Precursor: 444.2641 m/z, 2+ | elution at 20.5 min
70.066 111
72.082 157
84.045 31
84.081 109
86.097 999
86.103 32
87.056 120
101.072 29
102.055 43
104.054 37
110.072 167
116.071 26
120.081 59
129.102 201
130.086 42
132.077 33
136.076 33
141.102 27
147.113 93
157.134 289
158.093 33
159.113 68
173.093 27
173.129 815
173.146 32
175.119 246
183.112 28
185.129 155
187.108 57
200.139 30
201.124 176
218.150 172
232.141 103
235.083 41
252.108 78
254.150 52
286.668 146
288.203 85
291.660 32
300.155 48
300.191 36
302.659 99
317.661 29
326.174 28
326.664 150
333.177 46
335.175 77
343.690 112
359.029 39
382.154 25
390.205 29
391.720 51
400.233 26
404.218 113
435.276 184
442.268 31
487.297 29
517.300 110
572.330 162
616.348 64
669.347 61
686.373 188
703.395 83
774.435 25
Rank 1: LASVIADAK [99%]
Mods: none
Calculated monoisotopic mass: 886.5124 Da
Precursor mass error: +1.4 ppm
Share of listed intensity explained: 49%
Bond coverage: 7 of 8
Protein: Translational activator of cytochrome c oxidase (EmuJ_000441100, A0A068Y4G6)
Location: 86-94
Species: Echinococcus multilocularis
Measured neutral mass: 886.514 Da
Stretches of unproven order: S3-V4
Peaks accounted for: 72.082: imm(V); 84.081: imm(K-17); 86.097: imm(L/I); 129.102: y1-18; 130.086: y1-17; 147.113: y1; 157.134: a2; 159.113: internal SV-28; 185.129: b2; 187.108: internal SV; 200.139: y2-18; 201.124: y2-17; 218.150: y2; 254.150: b3-18; 300.155: internal IAD; 300.191: internal SVI; 333.177: y3; 343.690: y7-17^2; 404.218: y4; 517.300: y5; 686.373: y7-17; 703.395: y7; 774.435: y8

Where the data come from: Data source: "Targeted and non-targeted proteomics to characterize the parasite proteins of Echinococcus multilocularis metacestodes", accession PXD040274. This one is from Echinococcus multilocularis. The sample: material: metacestode vesicle tissue; method: nanoLC C18, Q Exactive, data-dependent label-free. The peptides result from digestion with trypsin. Fragmentation used: HCD.